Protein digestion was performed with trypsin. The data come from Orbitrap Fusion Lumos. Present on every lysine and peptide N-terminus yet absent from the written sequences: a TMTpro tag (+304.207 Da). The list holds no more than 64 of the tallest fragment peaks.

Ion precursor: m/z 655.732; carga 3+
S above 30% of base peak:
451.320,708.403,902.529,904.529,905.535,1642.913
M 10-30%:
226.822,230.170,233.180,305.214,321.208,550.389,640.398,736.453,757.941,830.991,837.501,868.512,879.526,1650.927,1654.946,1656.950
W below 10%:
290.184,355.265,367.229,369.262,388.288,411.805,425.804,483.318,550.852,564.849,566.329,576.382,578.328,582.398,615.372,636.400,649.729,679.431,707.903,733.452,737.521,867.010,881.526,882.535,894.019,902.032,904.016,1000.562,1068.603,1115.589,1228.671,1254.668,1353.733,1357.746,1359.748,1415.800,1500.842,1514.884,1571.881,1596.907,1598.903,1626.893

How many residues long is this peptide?
9 residues.

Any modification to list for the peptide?
Yes, the peptide has formylation on S3.

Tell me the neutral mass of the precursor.
Neutral mass: 1964.174 Da; formula: (m/z − 1.00728) × 3.

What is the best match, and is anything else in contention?
KLS[+27.9949]YTGEVK (strong)

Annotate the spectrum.
305.214 -> cleaved tag; 369.262 -> b1^2; 425.804 -> b2^2; 451.320 -> y1; 483.318 -> b3^2; 550.389 -> y2; 564.849 -> b4^2; 615.372 -> b5^2; 649.729 -> precursor-18^3; 679.431 -> y3; 708.403 -> b7^2; 736.453 -> y4; 737.521 -> b1; 757.941 -> b8^2; 837.501 -> y5; 1000.562 -> y6; 1115.589 -> y7; 1228.671 -> y8; 1415.800 -> b7; 1514.884 -> b8

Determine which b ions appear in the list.
b1, b2, b3, b4, b5, b7 and b8.

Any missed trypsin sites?
Cleavage was missed after K1, for a total of 1.